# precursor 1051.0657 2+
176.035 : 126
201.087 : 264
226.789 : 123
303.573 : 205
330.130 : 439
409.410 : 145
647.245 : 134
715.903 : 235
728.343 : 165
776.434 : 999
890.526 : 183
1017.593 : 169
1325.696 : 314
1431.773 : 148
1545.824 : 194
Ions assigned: 776.43 [y(7)] | 1017.59 [y(9) +KI] | 715.90 [y(13)(2+)] | 1545.82 [y(14) +D] | 201.09 [b(2) +AE] | 330.13 [b(3) +E] | 728.34 [b(7)] | 1325.70 [b(12)]
Top candidate: AEELLDGIQDKIPSFQGLK
ID confidence: 90%
Calculated monoisotopic mass: 2100.1103 Da
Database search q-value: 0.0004
Observed mass: 2100.117 Da
Residues whose order the peaks leave open: A1-E2, I8-D10, K11-I12, P13-K19

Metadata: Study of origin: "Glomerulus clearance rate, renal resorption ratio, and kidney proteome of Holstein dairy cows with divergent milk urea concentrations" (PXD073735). organism=Bos taurus. Sample conditions: strain: German Holstein; material: kidney cortex and medulla; medium: total mixed ration, 15% crude protein. The digest was prepared with trypsin. Spectra were acquired on Q Exactive HF.